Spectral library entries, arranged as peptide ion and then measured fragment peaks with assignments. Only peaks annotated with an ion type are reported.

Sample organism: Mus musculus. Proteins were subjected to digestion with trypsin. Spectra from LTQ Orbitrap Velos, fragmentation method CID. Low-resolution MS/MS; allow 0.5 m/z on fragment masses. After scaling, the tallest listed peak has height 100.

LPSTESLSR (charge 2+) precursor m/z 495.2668
* 183.07|3 "a2"
* 211.09|6 "b2"
* 262.23|2 "y2"
* 298.18|2 "b3"
* 381.33|9 "y7-H2O 2+"
* 390.23|3 "y7 2+"
* 399.23|2 "b4"
* 438.83|100 "y8 2+"
* 462.26|8 "y4"
* 463.29|2 "y4 M+1"
* 486.37|38 "p-H2O 2+"
* 528.19|3 "b5"
* 591.32|5 "y5"
* 592.28|2 "y5 M+1"
* 692.31|8 "y6"
* 693.33|1 "y6 M+1"
* 761.34|6 "y7-H2O"
* 779.34|28 "y7"
* 780.32|9 "y7 M+1"
* 876.38|8 "y8"
* 877.38|3 "y8 M+1"
Match probability: 99%

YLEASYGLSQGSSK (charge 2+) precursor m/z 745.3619
* 249.14|15 "a2"
* 277.12|10 "b2"
* 304.30|6 "y3-NH3"
* 321.23|7 "y3"
* 406.31|12 "b3"
* 477.20|15 "b4"
* 506.26|14 "y5"
* 546.25|35 "b5-H2O"
* 547.39|10 "b5-H2O M+1"
* 564.25|9 "b5"
* 593.30|48 "y6"
* 594.29|11 "y6 M+1"
* 607.49|15 "y12 2+"
* 663.85|6 "y13 2+"
* 706.40|16 "y7"
* 709.21|17 "b6-H2O"
* 727.50|64 "b6"
* 728.39|21 "b6 M+1"
* 736.57|100 "p-H2O 2+"
* 763.36|75 "y8"
* 764.36|28 "y8 M+1"
* 879.36|11 "b8-H2O"
* 897.37|16 "b8"
* 898.51|8 "b8 M+1"
* 926.47|51 "y9"
* 927.46|24 "y9 M+1"
* 984.36|6 "b9"
* 1013.49|42 "y10"
* 1014.48|27 "y10 M+1"
* 1084.51|29 "y11"
* 1085.47|18 "y11 M+1"
* 1112.58|9 "b10"
* 1169.49|10 "b11"
* 1213.57|34 "y12"
* 1214.55|16 "y12 M+1"
* 1256.61|7 "b12"
Match probability: 99%

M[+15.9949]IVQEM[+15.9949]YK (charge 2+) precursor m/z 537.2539
* 233.15|33 "a2"
* 261.13|22 "b2"
* 310.23|8 "y2"
* 360.24|30 "b3"
* 361.19|8 "b3 M+1"
* 457.32|8 "y3"
* 528.55|57 "p-H2O 2+"
* 586.27|24 "y4"
* 587.41|5 "y4 M+1"
* 617.30|5 "b5"
* 697.28|8 "y5-NH3"
* 714.35|65 "y5"
* 715.32|22 "y5 M+1"
* 813.43|100 "y6"
* 814.40|34 "y6 M+1"
* 927.45|9 "b7"
* 928.47|4 "b7 M+1"
Match probability: 99%

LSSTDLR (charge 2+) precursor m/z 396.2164
* 173.17|11 "a2"
* 183.06|4 "b2-H2O"
* 201.07|26 "b2"
* 287.28|52 "y5-H2O 2+"
* 296.24|4 "y5 2+"
* 387.14|100 "p-H2O 2+"
* 403.36|4 "y3"
* 504.16|26 "b5 or y4"
* 573.31|7 "y5-H2O"
* 591.26|75 "y5"
* 592.30|18 "y5 M+1"
* 678.36|12 "y6"
* 679.31|4 "y6 M+1"
Match probability: 95%